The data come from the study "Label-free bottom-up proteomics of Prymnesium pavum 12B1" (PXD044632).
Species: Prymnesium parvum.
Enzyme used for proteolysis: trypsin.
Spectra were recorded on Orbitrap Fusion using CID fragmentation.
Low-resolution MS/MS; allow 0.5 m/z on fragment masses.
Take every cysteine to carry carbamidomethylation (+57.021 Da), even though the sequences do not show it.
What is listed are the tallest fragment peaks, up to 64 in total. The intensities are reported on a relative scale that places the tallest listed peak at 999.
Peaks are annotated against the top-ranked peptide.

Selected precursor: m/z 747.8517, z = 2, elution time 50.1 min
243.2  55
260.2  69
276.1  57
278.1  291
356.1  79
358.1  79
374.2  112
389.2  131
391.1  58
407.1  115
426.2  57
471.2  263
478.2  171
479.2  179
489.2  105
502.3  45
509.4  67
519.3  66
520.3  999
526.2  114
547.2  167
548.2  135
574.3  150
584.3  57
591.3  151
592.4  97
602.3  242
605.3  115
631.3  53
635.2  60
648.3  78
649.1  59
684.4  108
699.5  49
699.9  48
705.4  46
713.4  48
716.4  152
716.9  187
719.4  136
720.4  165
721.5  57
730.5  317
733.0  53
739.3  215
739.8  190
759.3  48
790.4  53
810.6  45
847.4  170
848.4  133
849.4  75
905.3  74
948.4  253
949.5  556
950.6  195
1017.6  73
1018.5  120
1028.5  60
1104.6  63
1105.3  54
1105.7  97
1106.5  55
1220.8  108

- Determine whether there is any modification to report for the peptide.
  Yes: oxidation on M1 and oxidation on M12.

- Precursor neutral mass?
  Result 1493.689 Da; calc: (m/z − 1.00728) × 2.

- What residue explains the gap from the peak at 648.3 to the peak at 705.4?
  That is a gap of 57.1, so it matches glycine (G) (residue mass 57.0).

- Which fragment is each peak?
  [(478.2, "y4"), (591.3, "y5"), (719.4, "y6"), (790.4, "y7"), (847.4, "y8"), (948.4, "y9"), (1104.6, "y11"), (276.1, "b2"), (391.1, "b3"), (547.2, "b5"), (648.3, "b6"), (705.4, "b7"), (1017.6, "b10"), (574.3, "y5-NH3"), (374.2, "b3-NH3"), (631.3, "b6-NH3"), (759.3, "b8-NH3"), (519.3, "a5")]

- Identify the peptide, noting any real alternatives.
  M[+15.9949]QDGVTGAQLGM[+15.9949]VR
Estimated confidence: very strong, 99%